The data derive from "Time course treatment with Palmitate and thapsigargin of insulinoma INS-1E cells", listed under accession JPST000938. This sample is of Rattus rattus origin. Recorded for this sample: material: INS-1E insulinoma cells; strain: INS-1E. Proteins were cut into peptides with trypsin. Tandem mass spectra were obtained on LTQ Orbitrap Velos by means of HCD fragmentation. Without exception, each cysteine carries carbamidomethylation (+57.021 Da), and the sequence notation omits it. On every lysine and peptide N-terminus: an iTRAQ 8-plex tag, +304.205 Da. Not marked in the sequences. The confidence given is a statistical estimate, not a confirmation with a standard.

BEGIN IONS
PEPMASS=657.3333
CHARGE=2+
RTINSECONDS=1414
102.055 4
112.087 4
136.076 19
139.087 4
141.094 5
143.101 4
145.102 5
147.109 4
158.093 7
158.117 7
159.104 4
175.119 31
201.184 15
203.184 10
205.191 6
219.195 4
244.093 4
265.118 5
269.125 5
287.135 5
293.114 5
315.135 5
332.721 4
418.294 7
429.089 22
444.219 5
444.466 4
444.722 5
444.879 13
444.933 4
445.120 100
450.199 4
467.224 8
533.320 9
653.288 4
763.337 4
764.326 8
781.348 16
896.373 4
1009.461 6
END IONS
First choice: LDQGEYER
Estimated confidence: near certain
Formula: C49[13C]7H88N15[15N]O20
Calculated monoisotopic mass: 1312.6566 Da
Precursor error: -3.5 ppm
Cleavages seen: 5 of 7
Protein: Ankyrin repeat and IBR domain-containing protein 1 (Ankib1, D4A731)
Position in protein: 129-136
Observed mass: 1312.652 Da
Stretches of unproven order: G4-E5, Y6-E7
Peak annotations: imm. E at 102.055 | imm. R-NH3 at 112.087 | imm. Y at 136.076 | y1-NH3 at 158.093 | y1 at 175.119 | y2-NH3 at 287.135 | internal QGE at 315.135 | b1 at 418.294 | y3-NH3 at 450.199 | y3 at 467.224 | b2 at 533.320 | y5 at 653.288 | y6-H2O at 763.337 | y6-NH3 at 764.326 | y6 at 781.348 | y7 at 896.373